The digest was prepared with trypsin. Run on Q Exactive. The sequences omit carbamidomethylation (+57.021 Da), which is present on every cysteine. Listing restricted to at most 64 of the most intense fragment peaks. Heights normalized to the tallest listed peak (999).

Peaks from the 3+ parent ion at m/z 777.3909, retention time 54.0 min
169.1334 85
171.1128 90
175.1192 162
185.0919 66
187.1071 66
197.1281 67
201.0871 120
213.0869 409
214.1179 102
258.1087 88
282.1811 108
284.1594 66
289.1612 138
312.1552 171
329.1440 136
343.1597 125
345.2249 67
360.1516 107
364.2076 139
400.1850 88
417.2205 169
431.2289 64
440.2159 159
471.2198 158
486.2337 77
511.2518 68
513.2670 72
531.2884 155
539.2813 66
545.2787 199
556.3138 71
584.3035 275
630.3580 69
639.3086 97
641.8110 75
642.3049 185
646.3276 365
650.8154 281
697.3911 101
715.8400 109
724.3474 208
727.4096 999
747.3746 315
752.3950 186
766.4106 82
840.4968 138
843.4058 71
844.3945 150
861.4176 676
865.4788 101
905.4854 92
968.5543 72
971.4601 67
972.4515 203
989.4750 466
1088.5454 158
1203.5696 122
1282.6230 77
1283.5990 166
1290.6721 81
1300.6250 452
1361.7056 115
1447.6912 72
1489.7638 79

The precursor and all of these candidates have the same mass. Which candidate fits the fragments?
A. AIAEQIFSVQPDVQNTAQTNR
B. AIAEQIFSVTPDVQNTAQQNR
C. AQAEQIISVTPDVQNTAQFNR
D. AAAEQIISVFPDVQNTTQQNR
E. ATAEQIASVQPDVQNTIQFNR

Best fit: D
How many b and y ions match? 3 for A, 5 for B, 5 for C, 19 for D and 2 for E.

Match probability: 90%
Peak labels:
175.1192 → y1
185.0919 → int PD-CO
187.1071 → int SV
201.0871 → int AE
213.0869 → int PD
214.1179 → b3
258.1087 → int EQ
289.1612 → y2
312.1552 → int PDV
329.1440 → int AEQ
343.1597 → b4
400.1850 → int AAEQ
417.2205 → y3
431.2289 → int SVFP
440.2159 → int PDVQ
471.2198 → b5
486.2337 → y8-H2O^2
545.2787 → y4
584.3035 → b6
641.8110 → y11-H2O^2
642.3049 → y11-NH3^2
646.3276 → y5
650.8154 → y11^2
697.3911 → b7
715.8400 → y12-NH3^2
724.3474 → y12^2
747.3746 → y6
766.4106 → b8-H2O
843.4058 → y7-H2O
844.3945 → y7-NH3
861.4176 → y7
865.4788 → b9-H2O
971.4601 → y8-H2O
972.4515 → y8-NH3
989.4750 → y8
1088.5454 → y9
1203.5696 → y10
1282.6230 → y11-H2O
1283.5990 → y11-NH3
1300.6250 → y11
1447.6912 → y12
Apparently also in the isolation window: AVIGVVHIVDDDGAQLPVGEIGR/3 at m/z 777.09, with b2 171.1128, y3 345.2249, y5 531.2884, y6 630.3580, y7 727.4096, y8 840.4968, y9 968.5543, b13 1290.6721, b14 1361.7056, b15 1489.7638